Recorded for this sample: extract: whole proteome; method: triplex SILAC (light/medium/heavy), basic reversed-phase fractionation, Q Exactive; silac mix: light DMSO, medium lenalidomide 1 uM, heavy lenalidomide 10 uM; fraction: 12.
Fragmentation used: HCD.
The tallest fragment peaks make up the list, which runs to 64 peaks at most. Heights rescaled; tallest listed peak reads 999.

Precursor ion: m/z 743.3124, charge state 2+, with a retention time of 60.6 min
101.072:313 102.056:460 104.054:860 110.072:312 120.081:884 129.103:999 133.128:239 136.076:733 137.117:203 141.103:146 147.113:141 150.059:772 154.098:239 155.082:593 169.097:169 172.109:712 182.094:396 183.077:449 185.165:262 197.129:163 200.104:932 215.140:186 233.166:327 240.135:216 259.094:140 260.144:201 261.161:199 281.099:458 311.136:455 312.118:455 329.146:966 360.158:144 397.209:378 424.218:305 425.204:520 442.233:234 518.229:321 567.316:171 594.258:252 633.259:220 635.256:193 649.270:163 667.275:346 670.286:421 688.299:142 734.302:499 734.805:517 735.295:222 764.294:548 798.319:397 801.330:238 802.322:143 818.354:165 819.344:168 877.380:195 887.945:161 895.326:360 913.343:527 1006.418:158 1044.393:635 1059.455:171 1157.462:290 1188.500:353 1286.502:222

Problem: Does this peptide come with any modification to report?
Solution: No, none.

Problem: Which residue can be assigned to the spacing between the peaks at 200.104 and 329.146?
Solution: Observed 129.042, residue mass 129.043, matched to glutamate (E).

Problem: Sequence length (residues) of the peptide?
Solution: Residues: 12.

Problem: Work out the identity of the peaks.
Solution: y1 +M at 150.059 | y2 +M at 281.099 | y5 +KEE at 667.275 | y6 +M at 798.319 | y7 +D at 913.343 | y8 +M at 1044.393 | y9 +I at 1157.462 | y10 +E at 1286.502 | b2 +QA at 200.104 | b3 +E at 329.146 | b4 +I at 442.233 | b6 +MD at 688.299 | b7 +M at 819.344 | y5-H2O at 649.270 | y7-H2O at 895.326 | y10-NH3++ at 635.256 | b2-H2O at 182.094 | b2-NH3 at 183.077 | b3-H2O at 311.136 | b3-NH3 at 312.118 | b4-H2O at 424.218 | b4-NH3 at 425.204 | b6-H2O at 670.286 | b7-H2O at 801.330 | b7-NH3 at 802.322 | b9-NH3 at 1059.455 | b10-NH3 at 1188.500 | b10-H2O++ at 594.258 | a1 at 101.072 | a2 at 172.109 | precursor-H2O++ at 734.302 | precursor-NH3++ at 734.805 | int EE at 259.094 | int MK at 260.144 | int IMD at 360.158 | int MKEE at 518.229 | imm E at 102.056 | imm M at 104.054

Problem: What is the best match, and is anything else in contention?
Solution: QAEIMDMKEEMM
Estimated probability: 99%

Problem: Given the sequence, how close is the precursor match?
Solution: Expected m/z 743.3082; deviation +5.6 ppm.

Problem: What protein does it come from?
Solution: Charged multivesicular body protein 2a (CHMP2A, O43633), residues 132 to 143.

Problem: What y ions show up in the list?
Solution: y1, y2, y5, y6, y7, y8, y9 and y10.

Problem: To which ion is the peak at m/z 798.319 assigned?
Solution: The signal at m/z 798.319 is annotated y6: the last 6 residues (MKEEMM), charge 1+.